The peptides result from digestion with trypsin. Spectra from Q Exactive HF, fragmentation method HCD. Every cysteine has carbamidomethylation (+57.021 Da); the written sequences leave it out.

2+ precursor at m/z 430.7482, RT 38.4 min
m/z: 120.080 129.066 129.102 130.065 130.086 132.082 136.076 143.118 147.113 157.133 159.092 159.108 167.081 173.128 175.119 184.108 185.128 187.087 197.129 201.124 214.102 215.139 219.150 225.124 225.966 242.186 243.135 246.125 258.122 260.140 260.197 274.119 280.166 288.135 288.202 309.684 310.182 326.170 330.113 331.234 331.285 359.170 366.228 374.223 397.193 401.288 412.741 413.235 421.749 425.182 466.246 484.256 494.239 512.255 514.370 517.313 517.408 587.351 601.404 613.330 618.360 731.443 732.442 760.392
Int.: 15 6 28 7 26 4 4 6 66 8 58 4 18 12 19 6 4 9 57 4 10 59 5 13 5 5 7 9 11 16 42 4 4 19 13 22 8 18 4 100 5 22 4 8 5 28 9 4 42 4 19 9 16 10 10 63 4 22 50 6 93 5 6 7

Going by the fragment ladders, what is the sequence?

A neutral mass of 859.482 Da follows from the precursor at m/z 430.7482 with charge 2+.

The y series goes from the C-terminus, and its starting value is water plus a proton (19.018):
y1 147.113: +128.095 = K
y2 260.197: +113.084 = L/I
y3 331.234: +71.037 = A
y4 517.313: +186.079 = W
y5 618.360: +101.047 = T
y6 731.443: +113.083 = L/I
From the last y ion up to MH+: 129.05 = E

The peptide assignment is ELTWALK, for which the calculated mass is 859.480 Da. The ladders do not distinguish L from I.

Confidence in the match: very high, 99%
Ions assigned:
* 129.10 = y1-H2O
* 130.09 = y1-NH3
* 147.11 = y1
* 157.13 = int AL-CO
* 159.09 = immonium W
* 185.13 = int AL
* 215.14 = a2
* 225.12 = b2-H2O
* 242.19 = y2-H2O
* 243.14 = b2
* 258.12 = int WA
* 260.14 = int TW-CO
* 260.20 = y2
* 288.14 = int TW
* 309.68 = y5++
* 326.17 = b3-H2O
* 331.23 = y3
* 359.17 = int TWA
* 366.23 = y6++
* 512.26 = b4-H2O
* 517.31 = y4
* 618.36 = y5
* 731.44 = y6